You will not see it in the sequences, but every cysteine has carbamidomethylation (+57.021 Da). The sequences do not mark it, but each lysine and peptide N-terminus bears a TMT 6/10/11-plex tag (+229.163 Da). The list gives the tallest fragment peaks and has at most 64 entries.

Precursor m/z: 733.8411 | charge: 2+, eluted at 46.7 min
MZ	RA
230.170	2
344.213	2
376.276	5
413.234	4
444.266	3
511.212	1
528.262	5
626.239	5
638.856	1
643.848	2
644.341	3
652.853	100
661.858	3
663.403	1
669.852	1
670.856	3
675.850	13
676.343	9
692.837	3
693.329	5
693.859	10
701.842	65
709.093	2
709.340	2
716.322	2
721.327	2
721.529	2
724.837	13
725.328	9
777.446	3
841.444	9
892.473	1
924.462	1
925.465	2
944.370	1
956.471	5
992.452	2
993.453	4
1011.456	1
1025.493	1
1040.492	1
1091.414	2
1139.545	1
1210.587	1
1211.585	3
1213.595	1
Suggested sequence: NS(ph)DNGFM(ox)K
How sure: secure, 99%
Also possible: none found
Elemental formula: C53[13C]8H98N13[15N]2O22PS
Monoisotopic mass: 1465.6678 Da
Share of listed intensity explained: 42%
Bond coverage: 5 of 7
Protein: Uncharacterized protein (PF3D7_1443100, Q8IL40)
Protein positions: 396-403
Taxon: Plasmodium falciparum
Order not shown by the fragments: N4-F6
Matched peaks: 376.276 y1 +K | 841.444 y5 | 956.471 y6 +D | 344.213 b1 +N | 511.212 b2 +S(ph) | 626.239 b3 +D | 944.370 b6 +NGF | 1091.414 b7 +M(ox) | 663.403 y4-CH4SO | 777.446 y5-CH4SO | 892.473 y6-CH4SO | 1025.493 y7-H3PO4 | 413.234 b2-H3PO4 | 528.262 b3-H3PO4 | 701.842 precursor-CH4SO(2+) | 724.837 precursor-H2O(2+) | 725.328 precursor-NH3(2+) | 230.170 cleaved tag

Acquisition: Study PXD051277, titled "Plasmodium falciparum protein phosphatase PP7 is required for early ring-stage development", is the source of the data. The sample was sourced from Plasmodium falciparum 3D7. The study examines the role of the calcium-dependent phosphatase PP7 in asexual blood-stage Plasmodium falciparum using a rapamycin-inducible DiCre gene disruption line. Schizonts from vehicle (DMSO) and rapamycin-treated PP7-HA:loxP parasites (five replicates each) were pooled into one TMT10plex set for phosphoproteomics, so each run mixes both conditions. Experimental condition: strain: 3D7 DiCre PP7-HA:loxP; material: schizonts (saponin-lysed parasite pellet); medium: RPMI 1640 with Albumax II in human erythrocytes; extract: SMOAC phosphopeptide enrichment, basic reversed-phase fractionation; tmt channels: vehicle (DMSO) vs rapamycin-induced PP7 disruption, 5 each; fraction: fraction 4. Enzyme used for proteolysis: trypsin. Measured on Orbitrap Eclipse (CID).